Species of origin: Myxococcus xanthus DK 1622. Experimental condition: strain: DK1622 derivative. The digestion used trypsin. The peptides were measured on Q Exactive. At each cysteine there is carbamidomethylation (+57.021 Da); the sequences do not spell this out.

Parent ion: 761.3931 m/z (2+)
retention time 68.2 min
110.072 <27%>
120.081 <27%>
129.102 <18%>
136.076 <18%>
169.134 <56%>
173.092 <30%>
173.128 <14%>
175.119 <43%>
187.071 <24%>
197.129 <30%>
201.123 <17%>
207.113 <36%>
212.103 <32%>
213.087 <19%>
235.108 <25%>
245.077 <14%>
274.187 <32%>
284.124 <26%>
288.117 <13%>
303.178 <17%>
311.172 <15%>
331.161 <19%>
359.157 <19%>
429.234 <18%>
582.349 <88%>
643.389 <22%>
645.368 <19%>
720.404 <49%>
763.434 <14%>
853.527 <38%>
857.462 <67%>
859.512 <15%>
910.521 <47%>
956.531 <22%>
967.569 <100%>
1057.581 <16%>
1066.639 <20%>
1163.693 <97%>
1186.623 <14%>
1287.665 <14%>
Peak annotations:
y7: 857.462
y6: 720.404
y1: 175.119
a2: 207.113
y2: 274.187
imm(H): 110.072
imm(F): 120.081
b2: 235.108
y8: 956.531
y5-H2O: 645.368
y7²⁺: 429.234
y9: 1057.581
y11: 1287.665
y10: 1186.623
Call: SFTETVHGLFEVR
Confidence: high, 90%
Modified residues: none
Mass error: +6.1 ppm
Share of listed intensity explained: 33%
Cleavages seen: 8 of 12
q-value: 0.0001
Measured neutral mass: 1520.772 Da
Residues the ladder does not order: S1-F2, G8-E11
Likely also present: ATGEPVGGPLGALVQR, 2+, precursor 761.43. Ions: b2 173.092, y2 303.178, b4 359.157, y6 643.389, y8 853.527, y10 967.569, y11 1066.639, y12 1163.693